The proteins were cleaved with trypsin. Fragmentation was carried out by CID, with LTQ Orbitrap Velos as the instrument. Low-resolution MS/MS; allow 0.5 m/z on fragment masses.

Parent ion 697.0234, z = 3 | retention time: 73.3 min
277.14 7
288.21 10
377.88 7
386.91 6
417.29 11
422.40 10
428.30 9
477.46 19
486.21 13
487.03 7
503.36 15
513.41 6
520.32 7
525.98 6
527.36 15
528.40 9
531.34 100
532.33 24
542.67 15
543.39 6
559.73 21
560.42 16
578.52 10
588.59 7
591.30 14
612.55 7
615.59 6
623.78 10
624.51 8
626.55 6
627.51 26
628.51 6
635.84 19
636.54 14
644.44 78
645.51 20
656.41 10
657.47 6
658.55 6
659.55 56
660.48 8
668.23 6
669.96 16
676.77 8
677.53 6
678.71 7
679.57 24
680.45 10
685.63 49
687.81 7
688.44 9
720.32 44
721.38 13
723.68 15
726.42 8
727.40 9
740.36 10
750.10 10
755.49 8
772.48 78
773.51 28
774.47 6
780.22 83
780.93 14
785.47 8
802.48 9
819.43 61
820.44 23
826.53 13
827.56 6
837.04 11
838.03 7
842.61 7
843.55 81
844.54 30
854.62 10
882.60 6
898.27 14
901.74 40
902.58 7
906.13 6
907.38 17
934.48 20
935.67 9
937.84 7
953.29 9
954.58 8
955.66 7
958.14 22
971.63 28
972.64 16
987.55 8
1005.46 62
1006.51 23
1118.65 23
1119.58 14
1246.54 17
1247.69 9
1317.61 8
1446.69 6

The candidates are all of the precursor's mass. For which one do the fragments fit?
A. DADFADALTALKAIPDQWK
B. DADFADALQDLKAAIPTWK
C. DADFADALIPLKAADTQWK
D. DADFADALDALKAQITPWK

DADFADALDALKAQITPWK, listed as D. Ion types: b and y; matched: 7 for A, 11 for B, 7 for C and 24 for D.

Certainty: secure, 98%
Fragment matches:
531.34  y4
780.22  b15(2+)
843.55  y7
644.44  y5
772.48  y6
1005.46  b10
819.43  b8
659.55  b13(2+)
844.54  y7 M+1
971.63  y8
773.51  y6 M+1
532.33  y4 M+1
1118.65  b11
820.44  b8 M+1
1006.51  b10 M+1
559.73  b11(2+)
645.51  y5 M+1
934.48  b9
635.84  y11(2+)
1246.54  b12
972.64  y8 M+1
723.68  b14(2+)
503.36  b10(2+)
1119.58  b11 M+1
826.53  y7-NH3
422.40  y7(2+)
623.78  b12(2+)
578.52  y10(2+)
1247.69  b12 M+1
935.67  b9 M+1
954.58  y8-NH3
987.55  y18(2+)
785.47  y14(2+)
1317.61  b13
755.49  y6-NH3
520.32  b5
513.41  y4-H2O
386.91  y6(2+)
827.56  y7-NH3 M+1